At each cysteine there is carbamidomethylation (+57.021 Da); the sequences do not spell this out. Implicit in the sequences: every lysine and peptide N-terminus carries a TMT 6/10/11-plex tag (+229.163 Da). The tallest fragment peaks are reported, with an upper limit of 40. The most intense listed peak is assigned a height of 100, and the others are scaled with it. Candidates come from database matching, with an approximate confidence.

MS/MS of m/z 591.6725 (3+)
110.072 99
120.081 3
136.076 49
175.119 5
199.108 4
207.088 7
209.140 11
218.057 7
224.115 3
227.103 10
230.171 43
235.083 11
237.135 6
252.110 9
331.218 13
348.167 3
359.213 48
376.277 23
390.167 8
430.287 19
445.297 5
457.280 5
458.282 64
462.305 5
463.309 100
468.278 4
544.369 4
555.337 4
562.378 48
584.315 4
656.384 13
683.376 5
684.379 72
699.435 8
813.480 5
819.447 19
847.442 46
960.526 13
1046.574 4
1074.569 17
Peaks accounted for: y1+ (376.277); y2+ (463.309); y3+ (562.378); y4+ (699.435); y5+ (813.480); b1+ (359.213); b2+ (458.282); b3+ (555.337); b4+ (684.379); b5+ (847.442); b6+ (960.526); b7+ (1074.569); y2-H2O+ (445.297); y3-H2O+ (544.369); a1+ (331.218); a2+ (430.287); a4+ (656.384); a5+ (819.447); a7+ (1046.574); int. PE-CO (199.108); int. HV-CO (209.140); int. NH-CO (224.115); int. PE (227.103); int. HV (237.135); int. NH (252.110); int. PEY (390.167); imm H (110.072); imm Y (136.076); intact tag (230.171)
Peptide: EVPEYLNHVSK (confident)
Calculated monoisotopic mass: 1771.9874 Da | Protein match: Cullin-4A (Cul4a, Q3TCH7)

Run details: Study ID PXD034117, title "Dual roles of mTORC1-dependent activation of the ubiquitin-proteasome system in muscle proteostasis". Taxon: Mus musculus. Sample details: material: skeletal muscle. The digestion used trypsin. Acquisition instrument: Q Exactive HF.